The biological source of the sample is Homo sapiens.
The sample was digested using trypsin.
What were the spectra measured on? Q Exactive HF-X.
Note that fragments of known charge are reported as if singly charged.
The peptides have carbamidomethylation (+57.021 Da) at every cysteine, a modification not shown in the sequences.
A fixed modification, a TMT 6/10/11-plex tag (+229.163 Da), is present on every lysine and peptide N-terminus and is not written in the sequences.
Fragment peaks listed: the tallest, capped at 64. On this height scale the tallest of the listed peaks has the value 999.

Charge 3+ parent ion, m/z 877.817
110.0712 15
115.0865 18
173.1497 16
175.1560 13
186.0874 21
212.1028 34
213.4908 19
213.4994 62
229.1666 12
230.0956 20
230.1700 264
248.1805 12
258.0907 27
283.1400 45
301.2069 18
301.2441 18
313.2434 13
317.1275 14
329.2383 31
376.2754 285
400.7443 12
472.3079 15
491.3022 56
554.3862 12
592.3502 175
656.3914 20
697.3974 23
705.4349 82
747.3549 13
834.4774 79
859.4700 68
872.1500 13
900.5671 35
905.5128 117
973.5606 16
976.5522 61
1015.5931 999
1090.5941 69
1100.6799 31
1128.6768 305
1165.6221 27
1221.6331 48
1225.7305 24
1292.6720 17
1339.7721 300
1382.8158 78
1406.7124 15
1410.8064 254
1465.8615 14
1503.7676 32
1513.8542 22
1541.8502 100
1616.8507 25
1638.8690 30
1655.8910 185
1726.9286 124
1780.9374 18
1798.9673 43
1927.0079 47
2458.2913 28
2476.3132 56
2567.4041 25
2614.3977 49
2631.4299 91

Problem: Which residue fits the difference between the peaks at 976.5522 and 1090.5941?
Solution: The separation is 114.0419, consistent with asparagine (N) at residue mass 114.0429.

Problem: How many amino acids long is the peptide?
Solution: It has 18 residues.

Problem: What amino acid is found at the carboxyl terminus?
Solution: K (lysine).

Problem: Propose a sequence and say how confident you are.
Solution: ANKQDLPNAMNAAEITDK
Probability correct: 99%

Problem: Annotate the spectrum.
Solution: b5 at 1015.5931; b6 at 1128.6768; b8 at 1339.7721; y1 at 376.2754; intact tag at 230.1700; b9 at 1410.8064; b11 at 1655.8910; y3 at 592.3502; b12 at 1726.9286; y6 at 905.5128; b10 at 1541.8502; prec at 2631.4299; y4 at 705.4349; y5 at 834.4774; a9 at 1382.8158; y8 at 1090.5941; y7 at 976.5522; y2 at 491.3022; y9 at 1221.6331; b14 at 1927.0079; internal PNA at 283.1400; b4 at 900.5671; internal PN at 212.1028; y12 at 1503.7676; a6 at 1100.6799; b11-NH3 at 1638.8690; y13 at 1616.8507; b7 at 1225.7305; b9-NH3 2+ at 697.3974; a10 at 1513.8542; internal NA at 186.0874; b1 at 301.2069; b13-NH3 at 1780.9374; y10 at 1292.6720; internal NK at 472.3079; y11 at 1406.7124; internal NAM at 317.1275

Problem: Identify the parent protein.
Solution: ADP-ribosylation factor 1 (ARF1, P84077), residues 125 to 142 (not unique: other genes encoding it, 1).

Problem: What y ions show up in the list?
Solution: y1, y2, y3, y4, y5, y6, y7, y8, y9, y10, y11, y12 and y13.

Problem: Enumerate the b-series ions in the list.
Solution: b1, b4, b5, b6, b7, b8, b9, b10, b11, b12 and b14.

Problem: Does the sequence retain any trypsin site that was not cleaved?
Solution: Cleavage did not occur after K3; the total is 1.